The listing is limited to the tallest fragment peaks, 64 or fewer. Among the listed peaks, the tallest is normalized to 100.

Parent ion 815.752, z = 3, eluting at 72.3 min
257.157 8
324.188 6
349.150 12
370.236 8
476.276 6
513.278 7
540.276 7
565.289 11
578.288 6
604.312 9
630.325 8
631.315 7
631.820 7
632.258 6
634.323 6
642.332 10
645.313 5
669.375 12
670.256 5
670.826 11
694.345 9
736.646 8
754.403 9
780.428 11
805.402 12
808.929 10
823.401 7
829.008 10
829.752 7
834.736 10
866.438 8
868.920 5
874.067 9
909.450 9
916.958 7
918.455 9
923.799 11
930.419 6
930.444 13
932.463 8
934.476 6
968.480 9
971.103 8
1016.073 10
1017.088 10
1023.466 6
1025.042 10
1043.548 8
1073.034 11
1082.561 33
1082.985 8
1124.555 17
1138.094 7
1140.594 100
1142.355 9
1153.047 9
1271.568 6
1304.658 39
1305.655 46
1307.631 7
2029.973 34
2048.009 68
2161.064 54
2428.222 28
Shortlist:
* GNIINTTDKANYPLGYFSLSEK | probable
Chemical formula: C110H169N27O36 | Calculated mass: 2444.2224 Da | Bonds covered: 9 of 21 | From protein: DUF4249 domain-containing protein (SAMN05444388_10681, A0A1M5PXD9) | Residues the ladder does not order: G1-I3, N5-T6, K9-Y12, G15-S18, L19-K22
Labelled peaks:
- 476.276: y4
- 930.444: y8
- 1043.548: y9
- 1140.594: y10
- 808.929: y14(2+)
- 866.438: y15(2+)
- 916.958: y16(2+)
- 2048.009: y18
- 2161.064: y19
- 1305.655: b12
- 513.278: y9-H2O(2+)
- 2029.973: y18-H2O
- 1124.555: b11-H2O
- 257.157: a3
- 349.150: internal ANY

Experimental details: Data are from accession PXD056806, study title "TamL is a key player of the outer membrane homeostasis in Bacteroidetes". The sample analysed here came from Flavobacterium johnsoniae. The study asks what the TamA-like lipoprotein TamL does in the Bacteroidota Flavobacterium johnsoniae, using an IPTG-controlled TamL depletion strain. Cells were grown with IPTG (TamL expressed) or without it (TamL depleted), and outer membrane fractions and outer membrane vesicles were compared by label-free proteomics, with lipidomics and pull-downs as further analyses. Experimental condition: medium: CYE medium. Protease for the digest: trypsin. The peptides were measured on timsTOF Pro.